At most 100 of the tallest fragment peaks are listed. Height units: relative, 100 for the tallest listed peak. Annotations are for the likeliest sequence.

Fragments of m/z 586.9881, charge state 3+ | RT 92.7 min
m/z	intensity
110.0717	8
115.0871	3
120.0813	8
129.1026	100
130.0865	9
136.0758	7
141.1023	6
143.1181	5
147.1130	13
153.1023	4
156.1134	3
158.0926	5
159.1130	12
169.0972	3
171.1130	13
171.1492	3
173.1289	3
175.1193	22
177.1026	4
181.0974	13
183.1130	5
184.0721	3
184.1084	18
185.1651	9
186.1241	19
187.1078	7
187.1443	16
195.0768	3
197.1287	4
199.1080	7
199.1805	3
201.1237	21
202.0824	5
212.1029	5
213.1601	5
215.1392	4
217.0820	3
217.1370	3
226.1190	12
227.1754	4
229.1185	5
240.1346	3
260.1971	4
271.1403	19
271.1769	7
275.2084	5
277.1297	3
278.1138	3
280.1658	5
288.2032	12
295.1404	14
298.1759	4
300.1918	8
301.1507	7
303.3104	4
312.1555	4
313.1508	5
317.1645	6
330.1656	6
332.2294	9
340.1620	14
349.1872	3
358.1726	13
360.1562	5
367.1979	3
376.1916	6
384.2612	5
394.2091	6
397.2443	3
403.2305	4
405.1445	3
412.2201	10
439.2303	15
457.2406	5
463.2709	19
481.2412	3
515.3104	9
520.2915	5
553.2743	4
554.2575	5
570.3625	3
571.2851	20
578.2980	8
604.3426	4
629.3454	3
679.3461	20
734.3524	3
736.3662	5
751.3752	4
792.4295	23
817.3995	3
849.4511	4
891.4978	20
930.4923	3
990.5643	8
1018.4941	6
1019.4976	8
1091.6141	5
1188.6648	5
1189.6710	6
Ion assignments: 147.11 [y1 +K]; 275.21 [y2 +K]; 332.23 [y3 +G]; 463.27 [y4 +M]; 578.30 [y5 +D]; 679.35 [y6 +T]; 792.43 [y7 +L]; 891.50 [y8 +V]; 990.56 [y9 +V]; 1091.61 [y10 +T]; 1188.66 [y11 +P]; 271.14 [b2 +[+57.0215]-VN]; 358.17 [b3 +S]; 457.24 [b4 +V]; 571.29 [b5 +N]; 130.09 [y1-17]; 340.16 [b3-18]; 439.23 [b4-18]; 553.27 [b5-18]; 554.26 [b5-17]; 751.38 [b7-18]; 129.10 [a1]; 159.11 [int. SV-28]; 169.10 [int. SV-18]; 171.11 [int. PT-28]; 173.13 [int. TV-28]; 181.10 [int. PT-18]; 183.11 [int. TV-18]; 184.07 [int. NS-18]; 184.11 [int. NP-28]; 185.17 [int. VL-28]; 186.12 [int. GK]; 187.11 [int. SV]; 187.14 [int. LT-28]; 197.13 [int. LT-18]; 199.11 [int. PT]; 201.12 [int. TV]; 202.08 [int. NS]; 212.10 [int. NP]; 213.16 [int. VL]; 215.14 [int. LT]; 217.08 [int. TD]; 280.17 [int. PTV-18]; 295.14 [int. NPT-18]; 298.18 [int. PTV]; 300.19 [int. TVV]; 301.15 [int. NSV]; 312.16 [int. LTD-18]; 313.15 [int. NPT]; 317.16 [int. MGK]; 330.17 [int. LTD]; 397.24 [int. PTVV]; 405.14 [int. TDMG]; 412.22 [int. VNPT]; 1189.67 [y11 iso1]
Hits:
* [+57.0215]-VNSVNPTVVLTDMGKK (confidence 75%)
Observed mass: 1757.942 Da

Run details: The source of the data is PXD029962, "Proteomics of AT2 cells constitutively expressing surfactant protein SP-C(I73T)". The sample was prepared from Mus musculus. Sample conditions: strain: C57BL/6J; material: isolated lung alveolar type 2 cells; genotype: wild type (WT/CreERT). Enzyme: trypsin. Instrument: Q Exactive HF (fragmentation by HCD).